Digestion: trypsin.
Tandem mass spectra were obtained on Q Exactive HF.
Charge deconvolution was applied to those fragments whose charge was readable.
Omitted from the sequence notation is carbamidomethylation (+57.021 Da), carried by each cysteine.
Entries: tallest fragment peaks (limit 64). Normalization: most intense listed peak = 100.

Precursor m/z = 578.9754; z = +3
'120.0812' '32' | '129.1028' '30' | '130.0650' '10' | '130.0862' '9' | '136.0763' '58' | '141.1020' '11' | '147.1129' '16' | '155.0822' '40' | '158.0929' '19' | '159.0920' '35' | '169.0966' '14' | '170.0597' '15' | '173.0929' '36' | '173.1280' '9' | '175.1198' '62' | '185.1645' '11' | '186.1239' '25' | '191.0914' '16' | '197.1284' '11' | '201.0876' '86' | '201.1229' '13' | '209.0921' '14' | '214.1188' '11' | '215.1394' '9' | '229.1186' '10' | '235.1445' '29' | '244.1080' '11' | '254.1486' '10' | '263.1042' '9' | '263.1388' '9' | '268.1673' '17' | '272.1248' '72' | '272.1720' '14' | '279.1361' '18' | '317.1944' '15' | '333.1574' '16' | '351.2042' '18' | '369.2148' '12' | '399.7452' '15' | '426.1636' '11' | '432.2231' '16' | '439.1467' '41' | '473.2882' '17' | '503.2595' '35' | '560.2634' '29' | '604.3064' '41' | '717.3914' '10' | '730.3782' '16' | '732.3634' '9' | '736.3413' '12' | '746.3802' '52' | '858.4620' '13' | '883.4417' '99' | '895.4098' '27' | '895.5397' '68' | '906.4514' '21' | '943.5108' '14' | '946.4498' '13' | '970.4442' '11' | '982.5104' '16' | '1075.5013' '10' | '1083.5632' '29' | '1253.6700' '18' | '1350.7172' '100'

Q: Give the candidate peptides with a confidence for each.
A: AEALPGITVHGTDAQVR
Posterior probability: 99%
Also possible: n/a

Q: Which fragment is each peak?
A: 158.09 is y1-NH3+, 173.09 is a2+, 175.12 is y1+, 201.09 is b2+, 268.17 is LPG internal, 272.12 is b3+, 369.21 is PGIT internal, 473.29 is y4+, 746.38 is y7+, 883.44 is y8+, 982.51 is y9+, 1083.56 is y10+, 1253.67 is y12+, 1350.72 is y13+

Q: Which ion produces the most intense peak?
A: That's y13+ at m/z 1350.7172, in other words the last 13 residues (PGITVHGTDAQVR), charge 1+.

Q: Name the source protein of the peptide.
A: peptidyl-tRNA hydrolase (SRIMR7_08650, A0ABY3YW45), residues 102 to 118.

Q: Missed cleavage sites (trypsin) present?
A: No site was missed.